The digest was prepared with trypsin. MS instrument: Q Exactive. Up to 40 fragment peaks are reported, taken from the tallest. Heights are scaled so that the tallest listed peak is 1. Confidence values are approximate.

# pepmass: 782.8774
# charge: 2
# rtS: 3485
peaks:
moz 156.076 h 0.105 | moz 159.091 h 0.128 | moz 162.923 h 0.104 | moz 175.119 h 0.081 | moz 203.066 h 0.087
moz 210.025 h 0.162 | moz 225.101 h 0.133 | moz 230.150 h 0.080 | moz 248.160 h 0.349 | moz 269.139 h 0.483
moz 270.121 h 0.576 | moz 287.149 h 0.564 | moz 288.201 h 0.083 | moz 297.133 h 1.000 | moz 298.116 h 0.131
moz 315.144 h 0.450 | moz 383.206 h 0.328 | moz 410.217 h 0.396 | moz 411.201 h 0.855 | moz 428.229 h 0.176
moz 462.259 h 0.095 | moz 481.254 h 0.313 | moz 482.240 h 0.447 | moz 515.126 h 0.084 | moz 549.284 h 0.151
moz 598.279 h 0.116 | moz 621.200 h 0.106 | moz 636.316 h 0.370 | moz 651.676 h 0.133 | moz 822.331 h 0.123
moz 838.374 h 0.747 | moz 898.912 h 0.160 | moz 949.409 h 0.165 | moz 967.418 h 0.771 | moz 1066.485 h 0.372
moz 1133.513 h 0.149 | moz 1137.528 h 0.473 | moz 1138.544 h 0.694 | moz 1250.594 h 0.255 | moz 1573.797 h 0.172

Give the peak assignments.
immonium W at 159.091 | int. SD at 203.066 | y_2-H2O at 230.150 | y_2 at 248.160 | a_2 at 287.149 | b_2-H2O at 297.133 | b_2-NH3 at 298.116 | b_2 at 315.144 | b_3-H2O at 410.217 | b_3-NH3 at 411.201 | b_3 at 428.229 | y_4 at 462.259 | b_4-H2O at 481.254 | b_4-NH3 at 482.240 | y_5 at 549.284 | y_6 at 636.316 | y_8 at 838.374 | y_9-H2O at 949.409 | y_9 at 967.418 | y_10 at 1066.485 | y_11 at 1137.528 | y_12 at 1250.594

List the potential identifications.
QWIAVESDSSDVTK, high, 99%

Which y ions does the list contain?
y2, y4, y5, y6, y8, y9, y10, y11 and y12.

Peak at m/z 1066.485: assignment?
m/z 1066.485 corresponds to y_10, i.e. the last 10 residues (VESDSSDVTK), charge 1+.

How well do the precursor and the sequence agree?
The error is -0.9 ppm relative to the theoretical m/z of 782.8781.